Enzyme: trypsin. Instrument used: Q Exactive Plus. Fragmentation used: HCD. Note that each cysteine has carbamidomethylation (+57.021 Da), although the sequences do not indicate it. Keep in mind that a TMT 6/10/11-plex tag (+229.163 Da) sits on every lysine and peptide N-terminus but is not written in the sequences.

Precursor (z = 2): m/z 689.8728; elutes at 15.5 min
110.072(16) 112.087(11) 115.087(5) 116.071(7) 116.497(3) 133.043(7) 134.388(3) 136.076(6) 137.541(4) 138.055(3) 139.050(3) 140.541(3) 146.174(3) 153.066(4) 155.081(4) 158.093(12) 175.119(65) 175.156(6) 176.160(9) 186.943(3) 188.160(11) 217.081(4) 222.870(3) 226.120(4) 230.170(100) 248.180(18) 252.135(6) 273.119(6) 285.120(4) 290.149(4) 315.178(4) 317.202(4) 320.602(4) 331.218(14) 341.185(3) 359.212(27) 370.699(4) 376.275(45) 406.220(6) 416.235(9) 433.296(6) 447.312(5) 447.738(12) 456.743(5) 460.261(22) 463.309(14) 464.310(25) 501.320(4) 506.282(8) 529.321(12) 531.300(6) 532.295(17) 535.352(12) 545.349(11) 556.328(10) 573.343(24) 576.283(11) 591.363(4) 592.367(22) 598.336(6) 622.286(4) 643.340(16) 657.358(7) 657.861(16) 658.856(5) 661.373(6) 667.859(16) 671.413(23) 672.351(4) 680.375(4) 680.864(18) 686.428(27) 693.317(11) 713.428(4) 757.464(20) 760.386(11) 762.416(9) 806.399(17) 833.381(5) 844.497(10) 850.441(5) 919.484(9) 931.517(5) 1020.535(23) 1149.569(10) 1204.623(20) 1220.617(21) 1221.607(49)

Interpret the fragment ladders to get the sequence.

The precursor at m/z 689.8728, charge 2+, has a neutral mass of 1377.731 Da.

From the C-terminus, the y series, with water plus one proton (19.018) as its origin:
y1 175.119: +156.101 = R
y2 290.149: +115.030 = D
y? 693.317: +403.168 = a gap, left open
y? 806.399: +113.082 = L/I
y? 919.484: +113.085 = L/I
y? 1020.535: +101.051 = T
Taking the last y ion from MH+ leaves 358.20 = E with the terminal +229.16

b ions: N-terminus first, starting mass one proton (1.007):
b1 359.212: +358.205 = E with the terminal +229.16
b2 460.261: +101.049 = T
b3 573.343: +113.082 = L/I
b4 686.428: +113.085 = L/I
b5 757.464: +71.036 = A
b6 844.497: +87.033 = S
b? 1204.623: +360.126 = a gap, left open
Spacing between the final b ion and MH+ minus water: 156.10 = R

Between the cleavages of b 844.497 and y 290.149, by the precursor mass: 245.10 = a gap consistent with M + N

Result: ETLLAS<gap 245.10>DR, incomplete where a mass is shown. Leu and Ile weigh the same, so both are written L.

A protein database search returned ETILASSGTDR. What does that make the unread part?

The gap of 245.10 is SGT, calculated 245.101.
The whole peptide comes to 1377.730 Da, against 1377.731 measured.

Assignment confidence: 99%
What each peak is:
175.119	y1
290.149	y2
693.317	y7
806.399	y8
919.484	y9
1020.535	y10
359.212	b1
460.261	b2
573.343	b3
686.428	b4
757.464	b5
844.497	b6
1204.623	b10
158.093	y1-NH3
273.119	y2-NH3
331.218	a1
545.349	a3
680.864	precursor-H2O^2
112.087	immonium R-NH3
230.170	cleaved tag